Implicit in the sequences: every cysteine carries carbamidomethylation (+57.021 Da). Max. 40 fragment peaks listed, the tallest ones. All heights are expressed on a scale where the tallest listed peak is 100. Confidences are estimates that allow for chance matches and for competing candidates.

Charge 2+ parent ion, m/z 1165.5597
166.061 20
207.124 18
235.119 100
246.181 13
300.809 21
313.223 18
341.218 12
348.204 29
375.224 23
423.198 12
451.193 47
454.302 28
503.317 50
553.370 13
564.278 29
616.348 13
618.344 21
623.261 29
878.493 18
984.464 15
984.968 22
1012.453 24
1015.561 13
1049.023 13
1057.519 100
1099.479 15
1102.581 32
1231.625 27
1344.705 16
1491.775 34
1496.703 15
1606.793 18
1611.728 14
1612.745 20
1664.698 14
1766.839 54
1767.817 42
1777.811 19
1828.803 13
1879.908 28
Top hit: TDPHLCDFLESHFLDKEVK [near certain, 99%]
Elemental formula: C104H156N26O33S; Precursor mass error: -0.0 ppm; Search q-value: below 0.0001
Assigned peaks: 207.124 -> int PH-CO; 235.119 -> int PH; 246.181 -> y2; 348.204 -> int PHL; 375.224 -> y3; 423.198 -> a4; 451.193 -> b4; 503.317 -> y4; 564.278 -> b5; 618.344 -> y5; 623.261 -> int PHLCD; 878.493 -> y7; 1015.561 -> y8; 1049.023 -> y17-NH3 2+; 1057.519 -> y17 2+; 1099.479 -> b9; 1102.581 -> y9; 1231.625 -> y10; 1344.705 -> y11; 1491.775 -> y12; 1606.793 -> y13; 1766.839 -> y14; 1879.908 -> y15

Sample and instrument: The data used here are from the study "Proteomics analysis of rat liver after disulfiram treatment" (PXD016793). organism=Rattus norvegicus. Sample details: strain: Sprague-Dawley; material: liver; treatment: none (standard diet alone); dose: 0 mg/kg body weight; medium: standard diet; time: 12 weeks. Digest: trypsin. Acquisition details: instrument Q Exactive, fragmentation HCD.